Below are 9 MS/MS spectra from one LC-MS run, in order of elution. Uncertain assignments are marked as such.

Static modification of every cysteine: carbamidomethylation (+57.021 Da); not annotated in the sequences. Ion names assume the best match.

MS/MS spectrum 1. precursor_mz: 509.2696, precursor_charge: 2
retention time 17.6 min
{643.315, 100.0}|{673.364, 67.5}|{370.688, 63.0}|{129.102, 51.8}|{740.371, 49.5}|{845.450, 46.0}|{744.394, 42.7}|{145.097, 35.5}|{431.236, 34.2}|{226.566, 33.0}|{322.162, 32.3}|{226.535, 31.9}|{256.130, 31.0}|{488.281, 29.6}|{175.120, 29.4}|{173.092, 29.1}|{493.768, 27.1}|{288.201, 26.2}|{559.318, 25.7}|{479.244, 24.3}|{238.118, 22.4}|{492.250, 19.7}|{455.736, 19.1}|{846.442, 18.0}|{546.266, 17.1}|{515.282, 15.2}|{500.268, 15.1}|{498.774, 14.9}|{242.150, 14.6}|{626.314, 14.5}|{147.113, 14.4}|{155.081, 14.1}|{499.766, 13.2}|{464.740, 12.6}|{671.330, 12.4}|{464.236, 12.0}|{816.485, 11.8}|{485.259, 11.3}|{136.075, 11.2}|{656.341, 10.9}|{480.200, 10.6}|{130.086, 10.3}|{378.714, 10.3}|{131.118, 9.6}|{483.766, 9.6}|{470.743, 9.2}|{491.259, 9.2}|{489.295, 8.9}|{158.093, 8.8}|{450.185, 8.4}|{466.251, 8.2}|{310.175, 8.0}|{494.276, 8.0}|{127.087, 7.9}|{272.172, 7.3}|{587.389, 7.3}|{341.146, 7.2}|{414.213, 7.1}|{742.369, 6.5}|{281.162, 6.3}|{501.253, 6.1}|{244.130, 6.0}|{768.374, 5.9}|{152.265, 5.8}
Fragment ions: y6+ 673.364, y8+ 845.450, y7+ 744.394, a2+ 145.097, b3-H2O+ 256.130, y4+ 488.281, y1+ 175.120, b2+ 173.092, y2+ 288.201, y5+ 559.318, prec-H2O++ 500.268, b2-H2O+ 155.081, y9-H2O++ 464.740, y6-NH3+ 656.341, y1-NH3+ 158.093
Best hit: ATTANAAELR - 0.99

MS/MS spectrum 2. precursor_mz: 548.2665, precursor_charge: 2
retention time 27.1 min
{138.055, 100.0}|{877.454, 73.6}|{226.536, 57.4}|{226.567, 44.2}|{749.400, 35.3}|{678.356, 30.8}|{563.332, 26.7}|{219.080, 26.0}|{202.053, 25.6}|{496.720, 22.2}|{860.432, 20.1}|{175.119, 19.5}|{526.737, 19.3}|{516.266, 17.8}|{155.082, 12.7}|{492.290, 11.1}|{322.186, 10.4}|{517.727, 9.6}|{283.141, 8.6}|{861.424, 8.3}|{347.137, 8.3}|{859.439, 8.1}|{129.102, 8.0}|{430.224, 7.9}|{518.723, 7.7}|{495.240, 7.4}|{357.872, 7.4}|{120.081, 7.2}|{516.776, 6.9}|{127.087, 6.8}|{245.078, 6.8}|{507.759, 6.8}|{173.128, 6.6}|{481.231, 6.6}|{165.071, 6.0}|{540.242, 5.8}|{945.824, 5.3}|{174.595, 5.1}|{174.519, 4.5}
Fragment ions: y8+ 877.454, y7+ 749.400, y6+ 678.356, y5+ 563.332, b2+ 219.080, y8-NH3+ 860.432, y1+ 175.119, prec-CH4SO++ 516.266, b2-CH4SO+ 155.082, y4+ 492.290, y2+ 322.186, b3-CH4SO+ 283.141, b3+ 347.137, y8-H2O+ 859.439, y8-H2O++ 430.224, Imm-F 120.081, b6-CH4SO+ 540.242
Best hit: AM[+15.9949]QADAAVFR - 0.99

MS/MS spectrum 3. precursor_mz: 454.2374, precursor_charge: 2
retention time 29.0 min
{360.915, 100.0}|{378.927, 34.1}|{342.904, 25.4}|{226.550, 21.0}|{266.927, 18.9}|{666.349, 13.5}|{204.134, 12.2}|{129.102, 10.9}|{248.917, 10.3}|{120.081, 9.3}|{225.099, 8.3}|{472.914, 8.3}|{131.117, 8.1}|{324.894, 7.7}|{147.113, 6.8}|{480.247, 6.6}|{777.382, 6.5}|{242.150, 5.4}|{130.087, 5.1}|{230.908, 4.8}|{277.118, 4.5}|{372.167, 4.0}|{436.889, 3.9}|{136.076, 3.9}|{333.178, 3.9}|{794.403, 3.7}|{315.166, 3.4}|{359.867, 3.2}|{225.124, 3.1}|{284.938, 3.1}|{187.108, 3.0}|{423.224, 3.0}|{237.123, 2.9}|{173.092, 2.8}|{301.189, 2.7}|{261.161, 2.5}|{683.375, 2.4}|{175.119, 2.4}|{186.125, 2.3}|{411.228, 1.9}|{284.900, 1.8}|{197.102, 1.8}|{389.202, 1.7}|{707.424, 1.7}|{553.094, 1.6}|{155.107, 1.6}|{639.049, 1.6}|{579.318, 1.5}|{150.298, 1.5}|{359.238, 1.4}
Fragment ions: y5-NH3+ 666.349, y1-H2O+ 129.102, Imm-F 120.081, b2+ 225.099, y1+ 147.113, y1-NH3+ 130.087, b3+ 372.167, y3+ 423.224, y5+ 683.375, a2+ 197.102
Best hit: SHFIFEK - 0.80
Probably co-isolated: IQSVFEGK, charge 2, m/z 454.25; its peaks: y2+ 204.134, b2+ 242.150, y3+ 333.178, y4+ 480.247, y5+ 579.318, y7+ 794.403

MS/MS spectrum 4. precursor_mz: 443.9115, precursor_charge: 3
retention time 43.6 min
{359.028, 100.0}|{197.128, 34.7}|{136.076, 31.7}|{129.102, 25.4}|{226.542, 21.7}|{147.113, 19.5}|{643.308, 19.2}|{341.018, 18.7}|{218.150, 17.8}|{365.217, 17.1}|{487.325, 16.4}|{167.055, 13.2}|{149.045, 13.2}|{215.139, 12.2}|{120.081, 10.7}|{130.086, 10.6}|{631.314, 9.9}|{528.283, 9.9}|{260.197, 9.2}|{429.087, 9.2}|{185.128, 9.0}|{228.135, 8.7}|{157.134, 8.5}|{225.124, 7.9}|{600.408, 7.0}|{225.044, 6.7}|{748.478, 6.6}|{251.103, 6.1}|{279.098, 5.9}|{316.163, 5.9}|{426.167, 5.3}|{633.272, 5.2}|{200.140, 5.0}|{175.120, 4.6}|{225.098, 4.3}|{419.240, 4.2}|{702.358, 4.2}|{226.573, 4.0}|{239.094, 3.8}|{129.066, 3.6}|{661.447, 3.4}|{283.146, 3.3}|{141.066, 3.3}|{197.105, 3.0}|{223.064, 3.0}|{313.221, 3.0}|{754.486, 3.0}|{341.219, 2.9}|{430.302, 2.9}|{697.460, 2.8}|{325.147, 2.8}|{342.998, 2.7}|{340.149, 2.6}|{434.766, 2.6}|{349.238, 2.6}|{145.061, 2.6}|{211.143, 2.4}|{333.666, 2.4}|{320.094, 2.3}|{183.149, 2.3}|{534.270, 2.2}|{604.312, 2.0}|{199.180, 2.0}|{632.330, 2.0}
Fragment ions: y1-H2O+ 129.102, y1+ 147.113, y5+ 487.325, y1-NH3+ 130.086, y2+ 260.197, y6+ 600.408, b6+ 633.272, y8+ 754.486, y4+ 430.302, y7+ 697.460, y7++ 349.238, a2+ 145.061, b3+ 320.094
Best hit: DGM[+15.9949]KQGPLGGILK - 0.90

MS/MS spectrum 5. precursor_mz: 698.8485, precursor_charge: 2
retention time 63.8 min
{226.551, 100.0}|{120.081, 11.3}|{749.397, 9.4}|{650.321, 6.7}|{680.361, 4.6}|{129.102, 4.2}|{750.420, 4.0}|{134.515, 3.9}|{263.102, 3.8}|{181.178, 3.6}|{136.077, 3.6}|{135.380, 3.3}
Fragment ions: Imm-F 120.081, y7+ 749.397, y6+ 650.321, b2+ 263.102
Best hit: FDTGNIVM[+15.9949]ITGGR - 0.90

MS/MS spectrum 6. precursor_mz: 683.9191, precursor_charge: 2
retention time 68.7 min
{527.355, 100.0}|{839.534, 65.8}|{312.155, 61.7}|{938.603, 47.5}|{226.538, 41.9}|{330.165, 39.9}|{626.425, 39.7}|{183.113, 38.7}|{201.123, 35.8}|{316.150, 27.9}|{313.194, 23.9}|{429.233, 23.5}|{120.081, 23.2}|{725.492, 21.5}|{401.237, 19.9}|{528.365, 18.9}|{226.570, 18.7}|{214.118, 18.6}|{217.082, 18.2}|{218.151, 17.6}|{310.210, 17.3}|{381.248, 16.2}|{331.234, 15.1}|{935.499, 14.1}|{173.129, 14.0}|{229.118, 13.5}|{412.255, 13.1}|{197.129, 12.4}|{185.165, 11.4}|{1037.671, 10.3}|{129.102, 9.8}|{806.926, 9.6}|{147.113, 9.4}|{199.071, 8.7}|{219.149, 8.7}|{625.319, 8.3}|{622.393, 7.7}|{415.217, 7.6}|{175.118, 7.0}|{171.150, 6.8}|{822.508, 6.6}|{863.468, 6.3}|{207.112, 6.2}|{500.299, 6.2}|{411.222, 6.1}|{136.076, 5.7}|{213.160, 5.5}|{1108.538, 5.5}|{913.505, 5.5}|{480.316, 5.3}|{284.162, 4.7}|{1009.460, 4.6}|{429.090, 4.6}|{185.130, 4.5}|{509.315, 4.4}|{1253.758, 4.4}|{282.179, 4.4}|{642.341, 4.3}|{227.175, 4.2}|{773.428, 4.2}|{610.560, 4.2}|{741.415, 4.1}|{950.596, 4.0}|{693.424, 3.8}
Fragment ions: y5+ 527.355, y8+ 839.534, b3-H2O+ 312.155, y9+ 938.603, b3+ 330.165, y6+ 626.425, b2-H2O+ 183.113, b2+ 201.123, SEV internal 316.150, b4+ 429.233, y7+ 725.492, a4+ 401.237, VN internal 214.118, SE internal 217.082, y2+ 218.151, PVI internal 310.210, PVIA internal 381.248, y3+ 331.234, a2+ 173.129, EV internal 229.118, VVNV internal 412.255, VP internal 197.129, VI-CO internal 185.165, y10+ 1037.671, y1-H2O+ 129.102, y1+ 147.113, SE-H2O internal 199.071, b6-NH3+ 625.319, SEVV internal 415.217, y8-NH3+ 822.508, b4-H2O+ 411.222, VI internal 213.160, IA internal 185.130, b6+ 642.341, b7+ 741.415
Best hit: LSEVVNVVPVIAK - 0.99

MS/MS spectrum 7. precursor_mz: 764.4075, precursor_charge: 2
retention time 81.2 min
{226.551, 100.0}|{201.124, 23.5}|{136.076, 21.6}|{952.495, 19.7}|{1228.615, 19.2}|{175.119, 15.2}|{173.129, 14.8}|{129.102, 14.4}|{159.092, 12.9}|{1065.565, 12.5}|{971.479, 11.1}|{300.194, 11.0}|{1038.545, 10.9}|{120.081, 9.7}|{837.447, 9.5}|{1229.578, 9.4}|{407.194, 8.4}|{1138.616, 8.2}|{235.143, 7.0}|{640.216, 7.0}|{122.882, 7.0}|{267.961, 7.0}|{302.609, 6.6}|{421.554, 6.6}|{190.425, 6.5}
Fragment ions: b2+ 201.124, Imm-Y 136.076, y10+ 1228.615, y1+ 175.119, a2+ 173.129, y9+ 1065.565, b3+ 300.194, y7+ 837.447
Best hit: SLVYLDADTLVYR - 0.90

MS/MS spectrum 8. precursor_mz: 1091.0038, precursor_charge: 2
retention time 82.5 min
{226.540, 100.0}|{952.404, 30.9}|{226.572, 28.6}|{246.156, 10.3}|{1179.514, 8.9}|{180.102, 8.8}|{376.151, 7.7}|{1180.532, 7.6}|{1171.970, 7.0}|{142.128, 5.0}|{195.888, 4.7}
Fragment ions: y8+ 952.404, y2+ 246.156, y10+ 1179.514, b3+ 376.151
Best hit: LM[+15.9949]DIDVDALNIPDTDYDAR - 0.60

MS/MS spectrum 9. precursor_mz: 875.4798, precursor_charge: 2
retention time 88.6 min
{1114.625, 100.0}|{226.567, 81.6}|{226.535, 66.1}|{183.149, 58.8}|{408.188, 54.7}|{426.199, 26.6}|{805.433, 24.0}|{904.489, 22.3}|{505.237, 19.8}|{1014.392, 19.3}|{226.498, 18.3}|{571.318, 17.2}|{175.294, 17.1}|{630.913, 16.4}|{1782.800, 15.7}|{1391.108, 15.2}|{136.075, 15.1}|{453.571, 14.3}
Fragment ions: y10+ 1114.625, b4-H2O+ 408.188, b4+ 426.199, y8+ 904.489, b5-H2O+ 505.237, y5+ 571.318
Best hit: [-17.0265]-QLNSPIPLVSFHSISK - 0.90

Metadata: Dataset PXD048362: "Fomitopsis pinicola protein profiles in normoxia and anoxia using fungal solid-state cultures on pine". Sample from Fomitopsis pinicola. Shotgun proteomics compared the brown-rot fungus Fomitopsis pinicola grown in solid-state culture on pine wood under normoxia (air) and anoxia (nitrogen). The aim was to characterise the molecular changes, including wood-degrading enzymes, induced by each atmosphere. Proteins were digested with trypsin. The instrument used was Orbitrap Exploris 480.